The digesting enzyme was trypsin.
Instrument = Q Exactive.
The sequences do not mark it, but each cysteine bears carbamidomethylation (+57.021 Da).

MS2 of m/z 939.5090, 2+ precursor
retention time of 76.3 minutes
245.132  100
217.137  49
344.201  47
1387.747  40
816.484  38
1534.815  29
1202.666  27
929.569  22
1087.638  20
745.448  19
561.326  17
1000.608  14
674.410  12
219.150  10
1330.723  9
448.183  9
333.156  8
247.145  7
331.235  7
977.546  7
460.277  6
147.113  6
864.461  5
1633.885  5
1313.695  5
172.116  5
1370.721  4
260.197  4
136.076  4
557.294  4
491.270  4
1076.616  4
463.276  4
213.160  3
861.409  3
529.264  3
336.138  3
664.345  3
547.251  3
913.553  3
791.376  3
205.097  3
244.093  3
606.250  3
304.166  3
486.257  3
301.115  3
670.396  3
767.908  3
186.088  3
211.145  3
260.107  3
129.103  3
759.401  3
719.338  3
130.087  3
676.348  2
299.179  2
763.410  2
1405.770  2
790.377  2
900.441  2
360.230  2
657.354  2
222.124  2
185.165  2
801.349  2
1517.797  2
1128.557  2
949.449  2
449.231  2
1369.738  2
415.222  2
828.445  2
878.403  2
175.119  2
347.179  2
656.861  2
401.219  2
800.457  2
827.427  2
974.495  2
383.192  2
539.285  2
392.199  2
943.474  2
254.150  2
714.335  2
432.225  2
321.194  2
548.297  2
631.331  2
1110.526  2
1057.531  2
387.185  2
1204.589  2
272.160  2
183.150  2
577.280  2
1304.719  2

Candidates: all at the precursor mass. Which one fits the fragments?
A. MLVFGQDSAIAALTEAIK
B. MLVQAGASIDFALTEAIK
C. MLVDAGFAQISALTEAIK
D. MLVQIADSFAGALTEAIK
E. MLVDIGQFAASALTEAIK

A

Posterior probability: 99%
Peak identities: 245.132 -> b2 | 217.137 -> a2 | 344.201 -> b3 | 1387.747 -> y14 | 816.484 -> y8 | 1534.815 -> y15 | 1202.666 -> y12 | 929.569 -> y9 | 1087.638 -> y11 | 745.448 -> y7 | 561.326 -> y5 | 1000.608 -> y10 | 674.410 -> y6 | 219.150 -> int. VF-CO | 1330.723 -> y13 | 448.183 -> int. FGQD | 333.156 -> int. FGQ | 247.145 -> int. VF | 331.235 -> y3 | 460.277 -> y4 | 147.113 -> y1 | 1633.885 -> y16 | 1313.695 -> y13-NH3 | 1370.721 -> y14-NH3 | 260.197 -> y2 | 491.270 -> b4 | 463.276 -> a4 | 213.160 -> int. LV | 791.376 -> b7 | 205.097 -> int. FG | 244.093 -> int. QD | 304.166 -> int. VFG | 301.115 -> int. GQD | 767.908 -> y15²⁺ | 186.088 -> int. GQ | 129.103 -> y1-H2O | 759.401 -> y15-NH3²⁺ | 130.087 -> y1-NH3 | 676.348 -> b6 | 360.230 -> int. LVF | 657.354 -> y13-NH3²⁺ | 185.165 -> int. LV-CO | 1517.797 -> y15-NH3 | 949.449 -> b9 | 1369.738 -> y14-H2O | 415.222 -> int. ALTE | 878.403 -> b8 | 656.861 -> y13-H2O²⁺ | 254.150 -> int. SAI-H2O | 432.225 -> int. VFGQ | 548.297 -> b5 | 387.185 -> int. DSAI | 272.160 -> int. SAI